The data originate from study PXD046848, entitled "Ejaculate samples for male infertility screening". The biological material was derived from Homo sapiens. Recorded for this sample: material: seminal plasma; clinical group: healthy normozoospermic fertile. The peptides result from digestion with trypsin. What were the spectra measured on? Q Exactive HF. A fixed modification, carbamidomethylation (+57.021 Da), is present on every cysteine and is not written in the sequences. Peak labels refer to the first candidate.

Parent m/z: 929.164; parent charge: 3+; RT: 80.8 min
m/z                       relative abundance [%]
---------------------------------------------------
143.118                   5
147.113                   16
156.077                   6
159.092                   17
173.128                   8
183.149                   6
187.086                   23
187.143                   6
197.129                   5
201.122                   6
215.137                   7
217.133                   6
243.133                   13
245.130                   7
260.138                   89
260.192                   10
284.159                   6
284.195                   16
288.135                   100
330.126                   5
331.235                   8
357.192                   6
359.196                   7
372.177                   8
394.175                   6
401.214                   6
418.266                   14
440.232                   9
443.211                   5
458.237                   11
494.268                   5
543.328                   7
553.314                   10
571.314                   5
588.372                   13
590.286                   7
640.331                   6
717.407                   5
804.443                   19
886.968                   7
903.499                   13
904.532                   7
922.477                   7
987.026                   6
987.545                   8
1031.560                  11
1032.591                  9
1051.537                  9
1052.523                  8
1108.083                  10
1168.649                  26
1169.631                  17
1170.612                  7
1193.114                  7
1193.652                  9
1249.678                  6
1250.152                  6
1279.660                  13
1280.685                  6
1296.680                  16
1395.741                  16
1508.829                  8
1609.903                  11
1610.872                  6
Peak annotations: y1 at 147.113 | W immonium at 159.092 | internal-TL-CO at 187.143 | internal-TL-H2O at 197.129 | y4-NH3²⁺ at 201.122 | internal-TL at 215.137 | internal-LE at 243.133 | a2 at 260.138 | y2 at 260.192 | internal-LGL at 284.195 | b2 at 288.135 | internal-EEA at 330.126 | y3 at 331.235 | internal-WLG at 357.192 | internal-LEE at 372.177 | b3 at 401.214 | y4 at 418.266 | b4-H2O at 440.232 | internal-LEEA at 443.211 | b4 at 458.237 | a5 at 543.328 | b5-H2O at 553.314 | b5 at 571.314 | y6 at 588.372 | y12-NH3²⁺ at 640.331 | y7 at 717.407 | y8 at 804.443 | y16²⁺ at 886.968 | y9 at 903.499 | y18²⁺ at 987.026 | y10 at 1031.560 | y19²⁺ at 1051.537 | y20²⁺ at 1108.083 | y11 at 1168.649 | y22²⁺ at 1193.114 | y23²⁺ at 1249.678 | y12-NH3 at 1279.660 | y12 at 1296.680 | y13 at 1395.741 | y14 at 1508.829 | y15 at 1609.903
Call: TWLGLLEEAYTLVQHQVSEGLSALK [0.99]
Modified residues: none
Calculated monoisotopic mass: 2784.4698 Da
Matched intensity: 76%
Bonds covered: 21 of 24
Protein's organism: Homo sapiens
Observed mass: 2784.470 Da